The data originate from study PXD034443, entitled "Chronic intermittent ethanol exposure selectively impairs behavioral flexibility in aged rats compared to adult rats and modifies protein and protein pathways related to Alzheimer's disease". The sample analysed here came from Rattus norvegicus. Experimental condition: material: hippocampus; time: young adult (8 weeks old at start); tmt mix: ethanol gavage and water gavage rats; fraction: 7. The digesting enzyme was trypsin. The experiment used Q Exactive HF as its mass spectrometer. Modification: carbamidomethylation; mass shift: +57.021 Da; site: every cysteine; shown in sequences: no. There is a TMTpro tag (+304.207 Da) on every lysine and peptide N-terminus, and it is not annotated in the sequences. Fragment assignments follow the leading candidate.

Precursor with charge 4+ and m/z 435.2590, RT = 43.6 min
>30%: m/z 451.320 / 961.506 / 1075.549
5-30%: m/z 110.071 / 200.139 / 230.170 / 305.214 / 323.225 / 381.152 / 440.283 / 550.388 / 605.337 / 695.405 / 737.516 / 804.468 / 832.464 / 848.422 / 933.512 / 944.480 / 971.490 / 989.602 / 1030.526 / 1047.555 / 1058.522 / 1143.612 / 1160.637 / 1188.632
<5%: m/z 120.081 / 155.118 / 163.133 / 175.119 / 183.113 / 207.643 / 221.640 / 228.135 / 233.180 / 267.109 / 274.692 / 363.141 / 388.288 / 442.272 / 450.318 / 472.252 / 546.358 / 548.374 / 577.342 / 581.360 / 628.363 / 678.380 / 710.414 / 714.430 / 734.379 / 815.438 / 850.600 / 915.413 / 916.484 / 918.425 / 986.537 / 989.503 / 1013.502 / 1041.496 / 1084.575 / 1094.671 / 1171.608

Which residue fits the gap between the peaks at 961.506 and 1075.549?
The separation is 114.043, consistent with asparagine (N) at residue mass 114.043.

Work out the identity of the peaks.
110.071 (imm H) | 200.139 (internal-NI-CO) | 228.135 (internal-NI) | 267.109 (internal-HE) | 305.214 (cleaved tag) | 363.141 (internal-HEN-H2O) | 381.152 (internal-HEN) | 451.320 (y1+) | 472.252 (b5-H2O++) | 550.388 (y2+) | 678.380 (b3-NH3+) | 695.405 (b3+) | 804.468 (a4+) | 815.438 (b4-NH3+) | 832.464 (b4+) | 933.512 (a5+) | 944.480 (b5-NH3+) | 961.506 (b5+) | 1047.555 (a6+) | 1058.522 (b6-NH3+) | 1075.549 (b6+) | 1160.637 (a7+) | 1171.608 (b7-NH3+) | 1188.632 (b7+)

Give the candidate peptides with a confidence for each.
NLYHENIVK [secure]

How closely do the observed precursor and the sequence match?
The m/z should be 435.2590 in theory, so the error is -0.1 ppm.